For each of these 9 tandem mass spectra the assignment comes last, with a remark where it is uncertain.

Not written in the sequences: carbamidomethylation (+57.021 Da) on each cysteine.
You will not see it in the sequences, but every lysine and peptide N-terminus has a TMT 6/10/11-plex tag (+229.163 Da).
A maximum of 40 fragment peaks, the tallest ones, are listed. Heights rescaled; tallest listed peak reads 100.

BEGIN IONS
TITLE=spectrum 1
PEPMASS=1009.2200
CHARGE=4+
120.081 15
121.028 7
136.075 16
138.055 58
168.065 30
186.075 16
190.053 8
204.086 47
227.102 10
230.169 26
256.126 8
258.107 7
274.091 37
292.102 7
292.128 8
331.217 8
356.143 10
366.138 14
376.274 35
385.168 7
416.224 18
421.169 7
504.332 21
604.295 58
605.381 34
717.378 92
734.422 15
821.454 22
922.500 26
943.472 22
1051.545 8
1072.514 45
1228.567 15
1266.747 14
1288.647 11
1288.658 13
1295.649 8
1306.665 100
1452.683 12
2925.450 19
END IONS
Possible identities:
1. MQDLPEESSLEYQQEYFVTT(+79.97)PGTETSETQK (less likely, 30%)
2. MQDLPEESS(+79.97)LEYQQEYFVTTPGTETSETQK (less likely, 25%)
3. MQDLPEES(+79.97)SLEYQQEYFVTTPGTETSETQK (less likely, 15%)
4. MQDLPEESSLEYQQEYFVT(+79.97)TPGTETSETQK (less likely, 10%)
5. something unlisted (less likely, 20%)
Localization is not certain.
Fragment annotation, taking the likeliest candidate: F immonium = 120.081, Y immonium = 136.075, internal-PE = 227.102, cleaved tag = 230.169, internal-PGT = 256.126, internal-QE = 258.107, internal-YQ = 292.128, internal-PEE = 356.143, y1 = 376.274, internal-PGTE = 385.168, internal-EYQ = 421.169, y2 = 504.332, b3 = 604.295, y3 = 605.381, b4 = 717.378, y4 = 734.422, y5 = 821.454, y6 = 922.500, b6 = 943.472, y7 = 1051.545, b7 = 1072.514, b9-H2O = 1228.567, y10-H2O = 1288.658, y10 = 1306.665

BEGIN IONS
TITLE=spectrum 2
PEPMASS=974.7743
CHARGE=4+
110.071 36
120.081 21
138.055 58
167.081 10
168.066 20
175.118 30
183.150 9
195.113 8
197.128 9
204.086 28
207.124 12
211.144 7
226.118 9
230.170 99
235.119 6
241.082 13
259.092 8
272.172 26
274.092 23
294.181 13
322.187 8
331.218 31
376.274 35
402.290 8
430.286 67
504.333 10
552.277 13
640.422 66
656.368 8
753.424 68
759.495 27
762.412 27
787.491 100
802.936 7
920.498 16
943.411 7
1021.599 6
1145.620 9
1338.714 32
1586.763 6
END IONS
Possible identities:
1. TVPLFPHPPVPSLSTSESKPPPQPS(+79.97)PPTSPVR (highly likely, 85%)
2. something unlisted (less likely, 15%)
PTMs: phosphorylation on S25
Fragment annotation: H immonium = 110.071, F immonium = 120.081, y1 = 175.118, internal-PL-CO = 183.150, internal-PP = 195.113, internal-VP = 197.128, internal-PH-CO = 207.124, internal-PL = 211.144, internal-PQ = 226.118, cleaved tag = 230.170, internal-PH = 235.119, internal-PPV = 294.181, b1 = 331.218, a2 = 402.290, b2 = 430.286, b4 = 640.422, y6 = 656.368, y7 = 753.424, a5 = 759.495, b5 = 787.491, b7 = 1021.599, y13-H3PO4 = 1338.714

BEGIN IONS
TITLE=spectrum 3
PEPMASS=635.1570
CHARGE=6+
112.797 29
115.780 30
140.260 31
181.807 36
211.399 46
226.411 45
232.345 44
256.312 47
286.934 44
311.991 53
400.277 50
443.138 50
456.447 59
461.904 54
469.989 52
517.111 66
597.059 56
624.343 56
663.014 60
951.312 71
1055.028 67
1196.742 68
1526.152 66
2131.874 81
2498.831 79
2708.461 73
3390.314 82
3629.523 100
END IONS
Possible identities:
1. GNEFCVVVLGQHQSRALAESM(+15.99)LTTS(+79.97)EFLK (less likely, 25%)
2. ST(+79.97)SRAVTVAARPMTTTAFPTTQRPWTPSPSHR (less likely, 15%)
3. GNEFCVVVLGQHQSRALAESM(+15.99)LTT(+79.97)SEFLK (less likely, 10%)
4. GNEFCVVVLGQHQSRALAESM(+15.99)LT(+79.97)TSEFLK (less likely, 10%)
5. something unlisted (about even, 40%)
Fragment annotation, taking the likeliest candidate: y16(2+) = 1055.028

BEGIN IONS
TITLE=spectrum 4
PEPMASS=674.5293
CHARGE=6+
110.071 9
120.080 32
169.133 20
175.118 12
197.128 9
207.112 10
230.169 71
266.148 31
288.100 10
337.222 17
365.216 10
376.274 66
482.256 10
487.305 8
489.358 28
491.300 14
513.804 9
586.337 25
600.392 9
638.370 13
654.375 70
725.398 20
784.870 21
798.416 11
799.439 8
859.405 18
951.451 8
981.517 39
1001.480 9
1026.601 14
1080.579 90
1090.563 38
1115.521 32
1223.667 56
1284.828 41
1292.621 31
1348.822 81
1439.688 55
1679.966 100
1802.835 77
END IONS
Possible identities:
1. SSHLPTEVIEKPPAVPVSFEFSDAKDENER (highly likely, 90%)
PTMs: only the fixed ones | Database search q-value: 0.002
Fragment annotation: H immonium = 110.071, F immonium = 120.080, internal-VP-CO = 169.133, y1 = 175.118, internal-VP = 197.128, cleaved tag = 230.169, internal-PPA = 266.148, internal-PPAV = 365.216, b7-H2O(2+) = 482.256, internal-EK = 487.305, internal-IEK = 600.392, b4 = 654.375, y11(2+) = 784.870, y14(2+) = 951.451, b7 = 981.517, b8 = 1080.579, y7 = 1090.563, y9 = 1292.621, y10 = 1439.688, b11 = 1679.966, y13 = 1802.835

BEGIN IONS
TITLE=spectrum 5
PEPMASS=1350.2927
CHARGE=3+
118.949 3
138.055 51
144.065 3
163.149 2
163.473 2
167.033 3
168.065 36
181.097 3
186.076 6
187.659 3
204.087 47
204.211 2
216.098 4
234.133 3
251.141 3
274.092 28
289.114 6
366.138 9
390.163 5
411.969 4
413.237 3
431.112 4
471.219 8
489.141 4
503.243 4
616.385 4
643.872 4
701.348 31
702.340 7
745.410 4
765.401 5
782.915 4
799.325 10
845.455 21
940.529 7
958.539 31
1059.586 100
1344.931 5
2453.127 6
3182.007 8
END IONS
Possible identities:
1. SPAGTTTLTPSSQALTETPTSSDWQSTDATPTLTNSS(+79.97) (less likely, 30%)
2. SPAGTTTLTPSSQALTETPTSSDWQSTDATPTLTNS(+79.97)S (less likely, 25%)
3. something unlisted (about even, 45%)
Localization is not certain.
Fragment annotation, taking the likeliest candidate: internal-SQ = 216.098, y3-H3PO4 = 289.114, y4-H3PO4 = 390.163, internal-TLTP = 413.237, internal-PSSQA = 471.219, y5-H3PO4 = 503.243, y7-H3PO4 = 701.348, y7 = 799.325, b7 = 845.455, b8-H2O = 940.529, b8 = 958.539, b9 = 1059.586

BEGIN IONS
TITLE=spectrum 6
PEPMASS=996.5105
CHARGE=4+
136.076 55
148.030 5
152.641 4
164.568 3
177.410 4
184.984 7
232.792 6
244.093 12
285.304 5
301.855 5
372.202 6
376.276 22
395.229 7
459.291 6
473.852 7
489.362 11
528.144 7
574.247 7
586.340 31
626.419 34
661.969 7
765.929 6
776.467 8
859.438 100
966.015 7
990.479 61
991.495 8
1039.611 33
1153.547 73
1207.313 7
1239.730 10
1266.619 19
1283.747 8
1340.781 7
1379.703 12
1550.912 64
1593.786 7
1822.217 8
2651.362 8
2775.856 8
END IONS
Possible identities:
1. ENLASDMYLISQMDSDQYVPITTVANLDHIK (highly likely, 90%)
PTMs: only the fixed ones | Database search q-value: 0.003
Fragment annotation: Y immonium = 136.076, internal-DQ = 244.093, y1 = 376.276, y2 = 489.362, b3 = 586.340, y3 = 626.419, b6 = 859.438, b7 = 990.479, y7 = 1039.611, b8 = 1153.547, y9 = 1239.730, b9 = 1266.619, y10 = 1340.781, b10 = 1379.703, y12 = 1550.912

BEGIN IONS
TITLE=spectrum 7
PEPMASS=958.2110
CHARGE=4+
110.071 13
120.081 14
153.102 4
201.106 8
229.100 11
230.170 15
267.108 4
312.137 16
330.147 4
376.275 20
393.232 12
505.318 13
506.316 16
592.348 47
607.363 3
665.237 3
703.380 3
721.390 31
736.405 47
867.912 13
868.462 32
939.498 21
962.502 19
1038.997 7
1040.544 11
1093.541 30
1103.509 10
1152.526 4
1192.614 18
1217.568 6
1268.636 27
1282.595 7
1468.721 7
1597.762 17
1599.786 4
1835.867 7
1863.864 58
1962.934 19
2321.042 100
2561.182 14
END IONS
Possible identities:
1. YITEPEMVFEEHEVNEDIQPMTAFESEK (almost certain, 99%)
PTMs: only the fixed ones | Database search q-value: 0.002
Fragment annotation: H immonium = 110.071, F immonium = 120.081, internal-PM-CO = 201.106, internal-PM = 229.100, cleaved tag = 230.170, internal-EH = 267.108, internal-PMT-H2O = 312.137, internal-PMT = 330.147, y1 = 376.275, b1 = 393.232, y2 = 505.318, b2 = 506.316, y3 = 592.348, b3 = 607.363, y4-H2O = 703.380, y4 = 721.390, b4 = 736.405, b12(2+) = 867.912, y5 = 868.462, y6 = 939.498, b6 = 962.502, b15(2+) = 1038.997, y7 = 1040.544, b7 = 1093.541, b16(2+) = 1103.509, b8 = 1192.614, b18(2+) = 1217.568, y9 = 1268.636, b10 = 1468.721, b11 = 1597.762, a13 = 1835.867, b13 = 1863.864, b14 = 1962.934, b17 = 2321.042

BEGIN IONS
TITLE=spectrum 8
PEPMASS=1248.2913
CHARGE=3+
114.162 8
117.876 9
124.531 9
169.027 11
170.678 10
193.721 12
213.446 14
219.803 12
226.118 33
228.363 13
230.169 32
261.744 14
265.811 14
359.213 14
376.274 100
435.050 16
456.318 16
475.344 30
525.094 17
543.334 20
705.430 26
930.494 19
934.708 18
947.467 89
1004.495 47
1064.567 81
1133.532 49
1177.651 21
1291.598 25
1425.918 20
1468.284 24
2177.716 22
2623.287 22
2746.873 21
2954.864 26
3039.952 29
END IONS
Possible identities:
1. ELAGTMDGEGTLFQTESPQSGSILTEETEVK (highly likely, 90%)
PTMs: only the fixed ones | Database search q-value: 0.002
Fragment annotation: internal-PQ = 226.118, cleaved tag = 230.169, b1 = 359.213, y1 = 376.274, y2 = 475.344, b3 = 543.334, y4 = 705.430, b7 = 947.467, b8 = 1004.495, y7 = 1064.567, b9 = 1133.532, y8 = 1177.651, b11 = 1291.598

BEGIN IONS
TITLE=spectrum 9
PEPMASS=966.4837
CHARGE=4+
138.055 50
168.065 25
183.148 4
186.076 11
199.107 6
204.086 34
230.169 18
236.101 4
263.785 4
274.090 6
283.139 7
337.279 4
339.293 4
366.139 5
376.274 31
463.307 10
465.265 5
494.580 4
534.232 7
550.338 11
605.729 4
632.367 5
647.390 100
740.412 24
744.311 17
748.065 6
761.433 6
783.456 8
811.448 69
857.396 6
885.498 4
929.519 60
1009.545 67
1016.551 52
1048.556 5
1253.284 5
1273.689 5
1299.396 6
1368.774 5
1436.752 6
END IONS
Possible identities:
1. SPPAGTAPTPGTSSAQDLPSS(+79.97)PIYASVSPANPSSK (about even, 40%)
2. SPPAGTAPTPGTS(+79.97)SAQDLPSSPIYASVSPANPSSK (less likely, 10%)
3. SPPAGTAPTPGTSS(+79.97)AQDLPSSPIYASVSPANPSSK (less likely, 10%)
4. SPPAGTAPTPGTSSAQDLPS(+79.97)SPIYASVSPANPSSK (less likely, 10%)
5. something unlisted (less likely, 30%)
Localization is not certain.
Fragment annotation, taking the likeliest candidate: internal-PT = 199.107, cleaved tag = 230.169, internal-PAN = 283.139, y1 = 376.274, y2 = 463.307, y7(2+) = 465.265, y3 = 550.338, y4 = 647.390, b6 = 740.412, y5 = 761.433, a7 = 783.456, b7 = 811.448, y7 = 929.519, b9 = 1009.545, y8 = 1016.551, y11 = 1273.689, y12 = 1436.752

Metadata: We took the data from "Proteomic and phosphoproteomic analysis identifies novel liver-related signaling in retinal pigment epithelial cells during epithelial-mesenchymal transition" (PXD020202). This sample is of Homo sapiens origin. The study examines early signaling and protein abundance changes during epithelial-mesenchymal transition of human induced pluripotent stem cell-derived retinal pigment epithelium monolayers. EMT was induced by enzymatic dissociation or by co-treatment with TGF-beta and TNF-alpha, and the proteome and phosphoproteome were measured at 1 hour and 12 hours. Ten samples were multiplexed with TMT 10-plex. Urea lysis, reduction/alkylation, trypsin digestion, TMT 10-plex labelling, high-pH reversed-phase fractionation (24 global, 12 Fe3+-IMAC phospho fractions), nano C18 LC on Q Exactive, data-dependent HCD top 12. Protein cleavage by trypsin. Instrument for these spectra: Q Exactive. Charge deconvolution was applied to those fragments whose charge was readable.